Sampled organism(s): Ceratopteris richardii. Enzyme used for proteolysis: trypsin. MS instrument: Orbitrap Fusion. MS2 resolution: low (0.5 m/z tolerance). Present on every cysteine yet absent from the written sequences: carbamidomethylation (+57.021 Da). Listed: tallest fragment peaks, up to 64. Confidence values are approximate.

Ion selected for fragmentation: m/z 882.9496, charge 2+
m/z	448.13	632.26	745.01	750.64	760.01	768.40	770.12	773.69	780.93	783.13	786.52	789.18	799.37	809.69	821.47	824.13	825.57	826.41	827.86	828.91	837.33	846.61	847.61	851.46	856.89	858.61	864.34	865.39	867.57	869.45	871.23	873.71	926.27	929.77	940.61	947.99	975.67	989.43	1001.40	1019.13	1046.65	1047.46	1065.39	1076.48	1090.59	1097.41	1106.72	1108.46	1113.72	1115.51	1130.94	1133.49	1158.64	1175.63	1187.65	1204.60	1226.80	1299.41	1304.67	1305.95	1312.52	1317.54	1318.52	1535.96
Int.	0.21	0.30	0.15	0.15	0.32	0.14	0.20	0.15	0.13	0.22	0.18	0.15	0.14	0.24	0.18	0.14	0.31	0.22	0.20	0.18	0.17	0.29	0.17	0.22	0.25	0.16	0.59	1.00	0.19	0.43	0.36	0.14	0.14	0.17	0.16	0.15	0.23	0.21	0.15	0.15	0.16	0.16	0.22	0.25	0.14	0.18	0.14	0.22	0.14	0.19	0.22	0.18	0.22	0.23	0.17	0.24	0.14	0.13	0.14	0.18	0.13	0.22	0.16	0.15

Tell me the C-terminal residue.
K (lysine).

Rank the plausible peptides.
DMTLEEAETLALSTLK - 0.99

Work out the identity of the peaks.
448.13: y4, 632.26: y6, 846.61: y8, 975.67: y9, 1046.65: y10, 1175.63: y11, 1304.67: y12, 760.01: y14 2+, 825.57: y15 2+, 1133.49: b10, 1204.60: b11, 1317.54: b12, 1158.64: y11-NH3, 1115.51: b10-H2O, 847.61: y8 isotope, 1318.52: b12 isotope

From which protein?
Proteasome subunit alpha type (KP509_23G083800, A0A8T2S4W2), residues 186 to 201.